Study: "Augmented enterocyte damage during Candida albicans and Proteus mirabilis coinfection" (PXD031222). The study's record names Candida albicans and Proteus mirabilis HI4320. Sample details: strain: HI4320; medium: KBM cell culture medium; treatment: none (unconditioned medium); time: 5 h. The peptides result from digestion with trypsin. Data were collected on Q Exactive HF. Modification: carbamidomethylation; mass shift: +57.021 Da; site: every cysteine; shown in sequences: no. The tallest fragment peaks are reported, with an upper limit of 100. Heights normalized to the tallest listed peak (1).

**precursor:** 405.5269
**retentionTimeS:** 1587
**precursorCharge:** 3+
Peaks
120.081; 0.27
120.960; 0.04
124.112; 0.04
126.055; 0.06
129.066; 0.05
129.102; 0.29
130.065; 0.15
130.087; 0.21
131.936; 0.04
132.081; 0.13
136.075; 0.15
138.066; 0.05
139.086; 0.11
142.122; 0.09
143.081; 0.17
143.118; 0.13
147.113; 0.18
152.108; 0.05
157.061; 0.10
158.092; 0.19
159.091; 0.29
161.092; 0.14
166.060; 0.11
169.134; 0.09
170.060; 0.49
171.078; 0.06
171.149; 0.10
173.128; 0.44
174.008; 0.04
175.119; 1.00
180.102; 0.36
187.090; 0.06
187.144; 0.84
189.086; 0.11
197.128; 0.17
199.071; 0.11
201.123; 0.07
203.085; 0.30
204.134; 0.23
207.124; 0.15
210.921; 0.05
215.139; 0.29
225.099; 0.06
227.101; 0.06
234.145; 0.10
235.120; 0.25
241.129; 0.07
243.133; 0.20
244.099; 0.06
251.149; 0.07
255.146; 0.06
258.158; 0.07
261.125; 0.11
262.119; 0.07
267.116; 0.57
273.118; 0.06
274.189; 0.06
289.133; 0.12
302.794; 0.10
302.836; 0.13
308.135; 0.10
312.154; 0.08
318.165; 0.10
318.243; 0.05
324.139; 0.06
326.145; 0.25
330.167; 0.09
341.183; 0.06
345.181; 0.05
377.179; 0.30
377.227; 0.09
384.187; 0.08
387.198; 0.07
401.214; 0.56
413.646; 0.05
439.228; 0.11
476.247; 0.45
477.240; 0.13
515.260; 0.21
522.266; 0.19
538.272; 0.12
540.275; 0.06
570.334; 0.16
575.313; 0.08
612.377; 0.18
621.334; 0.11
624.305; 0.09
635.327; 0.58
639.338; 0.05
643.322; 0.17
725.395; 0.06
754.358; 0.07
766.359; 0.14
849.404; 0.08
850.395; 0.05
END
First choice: STIM[+15.9949]MPHPER [good, 90%] / STIMM[+15.9949]PHPER [speculative, 10%]
Modifications: oxidation on M4 | Formula: C50H83N15O16S2 | Mass error: +0.4 ppm | Share of listed intensity explained: 21% | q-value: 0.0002 | Protein match: Phosphoribosylformylglycinamidine synthase (purL, B4EZW3) | Location: 1255-1264 | Taxon: Proteus mirabilis | Measured neutral mass: 1213.559 Da | Order not shown by the fragments: S1-T2, I3-M4, P8-E9
Fragment assignments, taking the likeliest candidate:
- 158.092: y1-NH3
- 161.092: a2
- 171.078: b2-H2O
- 175.119: y1
- 189.086: b2
- 261.125: y4-NH3²⁺
- 318.165: y5²⁺
- 384.187: y3-NH3
- 401.214: y3
- 538.272: y4
- 635.327: y5
- 766.359: y6
- 849.404: y7-CH4SO
Further peaks fit a co-eluting peptide: TSHITVVVSDR/3 at m/z 405.22, with b3 326.145, y3 377.179, b4 439.228, y4 476.247, b5 540.275, y5 575.313